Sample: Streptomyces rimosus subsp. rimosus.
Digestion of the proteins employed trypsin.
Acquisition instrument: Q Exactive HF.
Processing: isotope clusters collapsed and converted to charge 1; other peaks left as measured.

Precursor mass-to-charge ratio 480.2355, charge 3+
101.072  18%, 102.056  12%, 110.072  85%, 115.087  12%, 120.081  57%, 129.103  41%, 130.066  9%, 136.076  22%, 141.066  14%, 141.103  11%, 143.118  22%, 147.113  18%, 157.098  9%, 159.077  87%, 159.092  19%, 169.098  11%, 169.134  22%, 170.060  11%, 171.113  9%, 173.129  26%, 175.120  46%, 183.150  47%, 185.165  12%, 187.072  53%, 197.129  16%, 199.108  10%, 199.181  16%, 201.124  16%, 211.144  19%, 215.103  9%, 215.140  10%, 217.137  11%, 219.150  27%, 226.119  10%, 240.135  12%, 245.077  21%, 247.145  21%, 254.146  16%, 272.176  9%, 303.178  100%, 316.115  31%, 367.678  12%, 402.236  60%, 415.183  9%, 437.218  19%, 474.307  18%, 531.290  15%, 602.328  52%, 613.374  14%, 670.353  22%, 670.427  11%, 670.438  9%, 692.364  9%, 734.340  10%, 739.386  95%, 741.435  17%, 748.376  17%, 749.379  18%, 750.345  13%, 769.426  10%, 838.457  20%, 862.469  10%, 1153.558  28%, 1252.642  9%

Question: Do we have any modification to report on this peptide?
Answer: Modifications to report: none.

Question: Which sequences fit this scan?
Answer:
#1 DAVDEAVHALDQR | 99%

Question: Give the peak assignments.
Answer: imm. Q = 101.07, imm. E = 102.06, imm. H = 110.07, a2+ = 159.08, y1+ = 175.12, b2+ = 187.07, y2+ = 303.18, int(DEA) = 316.12, int(AVDE) = 415.18, int(EAVH) = 437.22, y4+ = 531.29, y5+ = 602.33, y6+ = 739.39, y7+ = 838.46, y10+ = 1153.56, y11+ = 1252.64